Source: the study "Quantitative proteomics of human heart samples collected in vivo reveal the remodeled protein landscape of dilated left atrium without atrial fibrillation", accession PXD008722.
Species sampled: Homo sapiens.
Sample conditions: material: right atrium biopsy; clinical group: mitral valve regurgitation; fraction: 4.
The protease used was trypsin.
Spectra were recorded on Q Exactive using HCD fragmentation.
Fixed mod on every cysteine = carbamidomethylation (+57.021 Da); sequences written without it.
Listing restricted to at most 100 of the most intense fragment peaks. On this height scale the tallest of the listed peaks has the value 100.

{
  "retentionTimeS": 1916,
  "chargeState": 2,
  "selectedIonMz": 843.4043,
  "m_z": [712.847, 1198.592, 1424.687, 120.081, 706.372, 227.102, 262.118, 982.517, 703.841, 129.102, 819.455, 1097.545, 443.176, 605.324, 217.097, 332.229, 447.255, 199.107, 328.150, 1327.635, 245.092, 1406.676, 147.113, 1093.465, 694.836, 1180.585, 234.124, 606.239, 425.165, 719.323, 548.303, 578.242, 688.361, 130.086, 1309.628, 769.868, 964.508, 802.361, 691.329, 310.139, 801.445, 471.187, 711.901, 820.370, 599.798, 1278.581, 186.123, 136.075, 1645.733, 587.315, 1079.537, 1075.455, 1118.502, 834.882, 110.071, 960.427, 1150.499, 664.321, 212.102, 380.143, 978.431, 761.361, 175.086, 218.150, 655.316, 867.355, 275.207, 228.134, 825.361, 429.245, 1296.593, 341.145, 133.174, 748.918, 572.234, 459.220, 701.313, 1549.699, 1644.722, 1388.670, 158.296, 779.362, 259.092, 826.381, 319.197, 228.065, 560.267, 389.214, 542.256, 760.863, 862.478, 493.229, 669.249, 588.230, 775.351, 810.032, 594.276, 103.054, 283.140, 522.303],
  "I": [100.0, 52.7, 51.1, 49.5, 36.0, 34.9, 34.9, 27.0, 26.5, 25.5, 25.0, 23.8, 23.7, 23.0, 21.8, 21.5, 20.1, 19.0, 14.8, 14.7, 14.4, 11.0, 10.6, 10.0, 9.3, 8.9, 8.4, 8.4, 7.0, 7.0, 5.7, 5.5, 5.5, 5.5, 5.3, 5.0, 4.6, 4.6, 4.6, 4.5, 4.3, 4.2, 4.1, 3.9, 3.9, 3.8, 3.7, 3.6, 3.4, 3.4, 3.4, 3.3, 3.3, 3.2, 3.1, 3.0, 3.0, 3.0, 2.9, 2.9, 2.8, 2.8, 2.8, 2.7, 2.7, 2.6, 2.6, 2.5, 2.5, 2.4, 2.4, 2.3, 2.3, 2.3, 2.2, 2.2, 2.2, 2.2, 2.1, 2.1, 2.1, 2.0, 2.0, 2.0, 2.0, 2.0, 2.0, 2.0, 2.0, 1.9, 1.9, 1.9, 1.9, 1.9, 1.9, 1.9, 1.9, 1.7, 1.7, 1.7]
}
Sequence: FNPETDYLTGTDGKK
Estimated probability: 0.99
Modified residues: none | Elemental formula: C74H112N18O27 | Matched intensity: 83% | Species: Homo sapiens | Neutral mass: 1684.794 Da | Order not shown by the fragments: none
Ion assignments: y13(2+) 712.847; y11 1198.592; y13 1424.687; imm. F 120.081; y7 706.372; internal PE 227.102; b2 262.118; y9 982.517; y13-H2O(2+) 703.841; y1-H2O 129.102; y8 819.455; y10 1097.545; internal PETD 443.176; y6 605.324; y3 332.229; y4 447.255; internal PE-CO 199.107; internal PET 328.150; y12 1327.635; b2-NH3 245.092; y13-H2O 1406.676; y1 147.113; y11-H2O 1180.585; a2 234.124; internal PETDY 606.239; internal PETDYL 719.323; y5 548.303; y7-H2O 688.361; y1-NH3 130.086; y12-H2O 1309.628; y14(2+) 769.868; y9-H2O 964.508; internal PET-H2O 310.139; y8-H2O 801.445; b4-NH3 471.187; y11(2+) 599.798; internal GK 186.123; imm. Y 136.075; y6-H2O 587.315; y10-H2O 1079.537; p-NH3(2+) 834.882; y12(2+) 664.321; internal NP 212.102; internal TDY 380.143; y14-H2O(2+) M+1 761.361; y12-H2O(2+) 655.316; b7 867.355; y2 275.207; y4-H2O 429.245; internal NPE 341.145; b5-NH3 572.234; y14-H2O(2+) 760.863; internal TDYL 493.229